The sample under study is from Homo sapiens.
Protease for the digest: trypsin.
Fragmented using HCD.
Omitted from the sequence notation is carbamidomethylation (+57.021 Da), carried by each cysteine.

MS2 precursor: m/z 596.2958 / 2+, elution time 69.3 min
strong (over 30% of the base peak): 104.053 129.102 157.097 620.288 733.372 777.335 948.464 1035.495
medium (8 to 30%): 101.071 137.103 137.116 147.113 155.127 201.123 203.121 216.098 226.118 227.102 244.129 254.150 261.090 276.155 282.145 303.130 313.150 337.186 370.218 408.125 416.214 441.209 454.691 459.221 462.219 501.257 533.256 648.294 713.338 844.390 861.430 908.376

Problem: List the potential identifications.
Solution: (carb)-LSSQISAGEEK
Confidence in the match: very high

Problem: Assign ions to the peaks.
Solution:
* 101.071 = Q immonium
* 129.102 = a1
* 147.113 = y1
* 157.097 = b1
* 201.123 = int(IS)
* 216.098 = int(SQ)
* 226.118 = b2-H2O
* 244.129 = b2
* 276.155 = y2
* 303.130 = int(SSQ)
* 313.150 = b3-H2O
* 416.214 = int(SSQI)
* 441.209 = b4-H2O
* 459.221 = b4
* 462.219 = y4
* 533.256 = y5
* 620.288 = y6
* 733.372 = y7
* 861.430 = y8
* 948.464 = y9
* 1035.495 = y10

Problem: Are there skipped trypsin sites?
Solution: Count: 0.

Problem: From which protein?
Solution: Protein LYRIC (MTDH, Q86UE4), residues 293 to 303.

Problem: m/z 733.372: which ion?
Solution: Assignment for m/z 733.372: y7, i.e. the last 7 residues (ISAGEEK), charge 1+.

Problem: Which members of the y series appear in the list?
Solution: y1, y2, y4, y5, y6, y7, y8, y9 and y10.